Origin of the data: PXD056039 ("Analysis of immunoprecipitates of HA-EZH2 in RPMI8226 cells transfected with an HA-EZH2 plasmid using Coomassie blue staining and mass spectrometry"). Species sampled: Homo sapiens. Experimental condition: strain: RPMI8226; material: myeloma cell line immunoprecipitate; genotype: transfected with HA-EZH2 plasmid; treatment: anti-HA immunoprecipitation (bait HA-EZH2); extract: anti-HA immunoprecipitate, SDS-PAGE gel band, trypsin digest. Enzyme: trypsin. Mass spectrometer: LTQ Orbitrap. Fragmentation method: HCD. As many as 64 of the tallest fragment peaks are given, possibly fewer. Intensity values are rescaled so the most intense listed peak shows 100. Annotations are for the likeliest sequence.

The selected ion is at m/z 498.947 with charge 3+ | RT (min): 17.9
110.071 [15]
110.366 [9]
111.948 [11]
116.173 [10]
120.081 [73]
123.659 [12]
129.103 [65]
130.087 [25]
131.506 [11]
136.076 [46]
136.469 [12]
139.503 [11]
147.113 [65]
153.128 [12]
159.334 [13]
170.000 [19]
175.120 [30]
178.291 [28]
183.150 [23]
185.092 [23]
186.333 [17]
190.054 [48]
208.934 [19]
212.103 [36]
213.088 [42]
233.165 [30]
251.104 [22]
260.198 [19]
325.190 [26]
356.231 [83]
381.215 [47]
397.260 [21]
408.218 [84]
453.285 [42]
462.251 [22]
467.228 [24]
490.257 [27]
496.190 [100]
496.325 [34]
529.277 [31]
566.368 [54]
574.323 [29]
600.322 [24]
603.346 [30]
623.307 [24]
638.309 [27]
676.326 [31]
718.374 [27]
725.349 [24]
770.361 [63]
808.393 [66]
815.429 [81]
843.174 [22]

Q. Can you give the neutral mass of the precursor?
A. 1493.819 Da, from (m/z − 1.00728) × 3.

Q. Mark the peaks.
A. 120.081 (b2-H2O^2+), 129.103 (y1-H2O), 130.087 (y1-NH3), 147.113 (y1), 325.190 (int QVP), 356.231 (b3), 408.218 (y7^2+), 453.285 (b4), 566.368 (b5), 603.346 (y5), 718.374 (y6), 815.429 (y7)

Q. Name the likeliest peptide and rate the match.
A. KQVPLNPDLNQTK
Confidence: 0.99

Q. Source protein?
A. Polycomb protein SUZ12 (SUZ12, Q15022), residues 211 to 223.

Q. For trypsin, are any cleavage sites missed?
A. Missed cleavages: 1; C-terminal to K1.

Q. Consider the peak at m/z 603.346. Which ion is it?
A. Ion: y5. m/z: 603.346. Corresponds to the last 5 residues (LNQTK), charge 1+.

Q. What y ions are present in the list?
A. y1, y5, y6 and y7.